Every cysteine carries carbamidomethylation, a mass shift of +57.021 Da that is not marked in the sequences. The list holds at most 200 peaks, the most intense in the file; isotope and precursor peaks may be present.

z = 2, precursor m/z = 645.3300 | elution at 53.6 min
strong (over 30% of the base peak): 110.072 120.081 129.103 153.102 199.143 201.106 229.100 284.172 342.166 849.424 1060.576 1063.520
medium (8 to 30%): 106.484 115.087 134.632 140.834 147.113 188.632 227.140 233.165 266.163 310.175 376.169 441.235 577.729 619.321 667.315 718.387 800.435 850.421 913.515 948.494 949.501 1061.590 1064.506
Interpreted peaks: 147.11 -> y1 | 284.17 -> y2 | 619.32 -> y5 | 718.39 -> y6 | 849.42 -> y7 | 948.49 -> y8 | 1063.52 -> y9 | 227.14 -> b2 | 342.17 -> b3 | 441.24 -> b4 | 129.10 -> y1-H2O | 266.16 -> y2-H2O | 199.14 -> a2 | 110.07 -> imm H | 120.08 -> imm F | 850.42 -> y7 13C | 949.50 -> y8 13C
Possible identities: {"[+42.0106]-ALDVMVSTFHK": "moderate"}
Neutral mass: 1288.645 Da

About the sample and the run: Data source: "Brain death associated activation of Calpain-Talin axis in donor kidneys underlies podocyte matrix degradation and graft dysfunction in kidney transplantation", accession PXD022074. Biological source: Homo sapiens. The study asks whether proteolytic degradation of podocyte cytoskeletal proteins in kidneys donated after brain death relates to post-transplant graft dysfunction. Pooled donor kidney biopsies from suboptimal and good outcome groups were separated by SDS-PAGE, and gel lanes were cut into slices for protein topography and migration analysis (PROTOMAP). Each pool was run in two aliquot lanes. Enzyme: trypsin. The spectra were recorded on Q Exactive HF.